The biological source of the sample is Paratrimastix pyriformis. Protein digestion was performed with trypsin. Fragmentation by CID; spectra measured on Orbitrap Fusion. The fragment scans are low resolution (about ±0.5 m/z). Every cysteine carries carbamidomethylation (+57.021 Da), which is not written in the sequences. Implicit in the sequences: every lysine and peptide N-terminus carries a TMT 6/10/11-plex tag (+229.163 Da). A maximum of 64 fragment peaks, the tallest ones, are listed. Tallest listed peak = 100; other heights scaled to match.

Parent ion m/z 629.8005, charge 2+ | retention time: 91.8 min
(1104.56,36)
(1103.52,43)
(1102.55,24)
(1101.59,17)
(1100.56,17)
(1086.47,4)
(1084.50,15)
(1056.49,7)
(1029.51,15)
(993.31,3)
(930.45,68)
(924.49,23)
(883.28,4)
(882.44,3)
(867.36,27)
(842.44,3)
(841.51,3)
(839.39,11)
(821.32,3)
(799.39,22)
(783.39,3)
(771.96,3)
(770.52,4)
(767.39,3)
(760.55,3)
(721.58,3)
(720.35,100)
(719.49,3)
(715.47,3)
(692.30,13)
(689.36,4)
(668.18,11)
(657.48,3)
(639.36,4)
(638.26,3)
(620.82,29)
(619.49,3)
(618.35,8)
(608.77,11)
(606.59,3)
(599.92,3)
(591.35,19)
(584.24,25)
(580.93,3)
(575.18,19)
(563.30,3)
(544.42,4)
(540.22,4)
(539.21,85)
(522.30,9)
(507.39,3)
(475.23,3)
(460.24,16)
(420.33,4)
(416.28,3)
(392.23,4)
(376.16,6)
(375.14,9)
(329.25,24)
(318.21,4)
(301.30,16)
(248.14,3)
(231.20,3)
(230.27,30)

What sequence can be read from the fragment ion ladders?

Precursor m/z 629.8005 at 2+ works out to 1257.586 Da neutral mass.

The y ladder begins at 19.018 (water plus a proton) and is read from the C-terminus:
y ion 392.23: +373.21 = an open gap
y ion 539.21: +146.98 = F
y ion 668.18: +128.97 = E
y ion 799.39: +131.21 = M
y ion 930.45: +131.06 = M
From the last y ion up to MH+: 328.14 = V with the terminal +229.16

b-ion ladder, read starting at the N-terminus, from a single proton (1.007):
b1 329.25: +328.24 = V with the terminal +229.16
b2 460.24: +130.99 = M
b3 591.35: +131.11 = M
b4 720.35: +129.00 = E
b5 867.36: +147.01 = F
b6 924.49: +57.13 = G
b7 1084.50: +160.01 = C(+57.02)
From the last b ion to the whole peptide (MH+, less water): 156.08 = R

The spectrum matches VMMEFGCR, whose calculated mass is 1257.587 Da.

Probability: 99%
Peak labels:
392.23 y3
539.21 y4
668.18 y5
799.39 y6
930.45 y7
329.25 b1
460.24 b2
591.35 b3
720.35 b4
867.36 b5
924.49 b6
1084.50 b7
318.21 y2-NH3
375.14 y3-NH3
522.30 y4-NH3
301.30 a1
563.30 a3
1056.49 a7
620.82 prec-H2O^2
540.22 y4 iso1